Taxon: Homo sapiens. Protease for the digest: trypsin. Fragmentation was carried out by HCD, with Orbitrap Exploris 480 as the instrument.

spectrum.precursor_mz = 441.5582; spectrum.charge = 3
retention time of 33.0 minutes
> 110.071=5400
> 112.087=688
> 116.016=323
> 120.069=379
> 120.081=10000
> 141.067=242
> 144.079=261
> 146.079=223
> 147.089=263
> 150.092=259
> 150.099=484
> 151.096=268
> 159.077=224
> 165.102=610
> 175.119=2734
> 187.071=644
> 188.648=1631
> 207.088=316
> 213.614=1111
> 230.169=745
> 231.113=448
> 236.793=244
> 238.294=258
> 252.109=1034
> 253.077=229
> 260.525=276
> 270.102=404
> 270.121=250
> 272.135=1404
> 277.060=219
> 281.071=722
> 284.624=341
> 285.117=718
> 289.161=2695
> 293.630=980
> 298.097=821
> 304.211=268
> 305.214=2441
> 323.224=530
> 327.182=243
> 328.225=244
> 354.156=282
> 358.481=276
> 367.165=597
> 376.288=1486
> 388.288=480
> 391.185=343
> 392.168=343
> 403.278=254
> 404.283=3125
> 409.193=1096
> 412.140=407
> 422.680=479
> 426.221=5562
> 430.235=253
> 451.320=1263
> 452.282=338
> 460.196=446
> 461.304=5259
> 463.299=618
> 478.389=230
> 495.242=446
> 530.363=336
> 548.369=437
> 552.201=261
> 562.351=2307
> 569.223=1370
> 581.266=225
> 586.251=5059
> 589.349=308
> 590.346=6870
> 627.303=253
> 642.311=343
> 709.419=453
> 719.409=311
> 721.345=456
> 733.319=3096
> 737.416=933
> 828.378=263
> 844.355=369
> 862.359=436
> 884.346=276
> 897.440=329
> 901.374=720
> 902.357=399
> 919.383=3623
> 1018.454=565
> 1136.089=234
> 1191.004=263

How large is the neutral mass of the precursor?
The neutral mass is 1321.653 Da, from (m/z − 1.00728) × 3.

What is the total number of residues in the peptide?
Residue count: 8.

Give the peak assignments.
{"y1 +R": 175.119, "y2 +N": 289.161, "y3 +H": 426.221, "y3^2": 213.614, "y4 +C[+57.0215]": 586.251, "y4^2": 293.630, "y5 +F": 733.319, "y5^2": 367.165, "y6 +E": 862.359, "y7 +G": 919.383, "y7^2": 460.196, "b1 +[+304.2071]-V": 404.283, "b2 +G": 461.304, "b3 +E": 590.346, "b4 +F": 737.416, "b5 +C[+57.0215]": 897.440, "y2-NH3": 272.135, "y3-NH3": 409.193, "y4-NH3": 569.223, "y4-NH3^2": 285.117, "y6-H2O": 844.355, "y6-H2O^2": 422.680, "y7-H2O": 901.374, "y7-NH3": 902.357, "b4-H2O": 719.409, "a1": 376.288, "a3": 562.351, "a4": 709.419, "internal GE-CO": 159.077, "internal GE": 187.071, "internal HN": 252.109, "internal C[+57.0215]H-CO": 270.102, "internal C[+57.0215]H": 298.097, "internal C[+57.0215]HN": 412.140, "H immonium": 110.071, "R-NH3 immonium": 112.087, "F immonium": 120.081, "tag ion": 305.214}

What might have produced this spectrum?
[+304.2071]-VGEFC[+57.0215]HNR
Confidence in the match: 99%

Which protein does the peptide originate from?
Ubiquitin-like modifier-activating enzyme 1 (UBA1, P22314), residues 175 to 182.

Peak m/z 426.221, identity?
The identity of the m/z 426.221 peak is y3: the last 3 residues (HNR), charge 1+.

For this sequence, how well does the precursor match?
m/z calculated: 441.5580. Resulting error: +0.4 ppm.

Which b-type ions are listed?
b1, b2, b3, b4 and b5.